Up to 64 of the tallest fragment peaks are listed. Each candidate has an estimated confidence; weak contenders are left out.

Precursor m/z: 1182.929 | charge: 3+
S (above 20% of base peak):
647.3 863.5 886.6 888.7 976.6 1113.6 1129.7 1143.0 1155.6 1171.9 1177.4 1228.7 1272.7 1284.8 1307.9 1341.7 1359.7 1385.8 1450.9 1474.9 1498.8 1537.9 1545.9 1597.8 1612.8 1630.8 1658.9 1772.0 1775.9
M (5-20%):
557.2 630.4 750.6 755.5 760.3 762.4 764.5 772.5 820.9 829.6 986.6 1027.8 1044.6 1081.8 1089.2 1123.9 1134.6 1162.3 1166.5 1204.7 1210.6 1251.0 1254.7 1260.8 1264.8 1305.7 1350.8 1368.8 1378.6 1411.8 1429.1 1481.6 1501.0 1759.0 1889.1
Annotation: y6 (647.3), y7 (762.4), y8 (863.5), y9 (976.6), y10 (1113.6), y12 (1284.8), y13 (1385.8), y14 (1498.8), y15 (1612.8), y16 (1775.9), y16++ (888.7), y17 (1889.1), b7 (755.5), b10 (1044.6), b12 (1272.7), b13 (1359.7), b14 (1545.9), b15 (1658.9), b16 (1772.0), b19++ (1081.8), b26++ (1450.9), y11-NH3 (1210.6), y13-NH3 (1368.8), b12-H2O (1254.7), b13-H2O (1341.7), y6-NH3 or y17+++ (630.4), b8 or b16++ (886.6)
Hits:
1. AREGELVMGTIDSWLIYNLTGNHITDVTNASR (99%)
Theoretical neutral mass: 3545.7573 Da
Bonds covered: 16 of 31
Measured neutral mass: 3545.765 Da
Order not shown by the fragments: A1-V7, M8-T10, I11-D12, G21-N22, V27-R32

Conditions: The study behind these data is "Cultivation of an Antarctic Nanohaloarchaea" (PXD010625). The sample: run type: fraction series; organism: Candidatus Nanohaloarchaeum antarcticus with Halorubrum lacusprofundi (enrichment co-culture); material: cells (whole cell protein extract); extract: SDS-PAGE gel slice, in-gel trypsin digest; fraction: gel slice below 52 kDa. Digested with trypsin. Recorded on Orbitrap Fusion Lumos. Fragment masses are of low resolution, good to about 0.5 m/z.